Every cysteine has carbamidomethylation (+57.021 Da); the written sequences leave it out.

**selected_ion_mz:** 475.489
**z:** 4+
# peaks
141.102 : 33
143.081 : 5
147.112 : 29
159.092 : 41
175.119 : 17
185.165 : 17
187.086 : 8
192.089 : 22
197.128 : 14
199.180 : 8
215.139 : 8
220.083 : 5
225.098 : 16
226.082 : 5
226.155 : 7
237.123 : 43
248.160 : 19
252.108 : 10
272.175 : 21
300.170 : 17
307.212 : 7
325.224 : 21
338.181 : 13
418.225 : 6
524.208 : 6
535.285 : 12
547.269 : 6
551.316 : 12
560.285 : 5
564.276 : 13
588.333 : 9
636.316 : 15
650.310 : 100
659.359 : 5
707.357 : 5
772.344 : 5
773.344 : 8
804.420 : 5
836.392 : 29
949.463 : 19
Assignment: KPVPEWCDEAVKPSEK (prob. 0.90)
PTMs: only the fixed ones
Monoisotopic mass: 1897.9244 Da
Share of listed intensity explained: 19%
Bonds covered: 5 of 15
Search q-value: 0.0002
Protein's organism: Caenorhabditis elegans
Measured neutral mass: 1897.927 Da
Fragment assignments: 147.112 y1, 159.092 immonium W, 226.155 b2, 307.212 b3-H2O, 325.224 b3, 551.316 b5, 588.333 y5

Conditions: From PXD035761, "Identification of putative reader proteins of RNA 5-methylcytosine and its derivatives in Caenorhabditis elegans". Derived from Caenorhabditis elegans. Sample details: material: whole worm lysate, RNA bait pulldown; time: gravid adult; medium: NGM plates with E. coli HB101. The protease used was trypsin. Note that the instrument was Q Exactive. Fragment m/z values are singly charged equivalents where a charge could be assigned, and as recorded otherwise.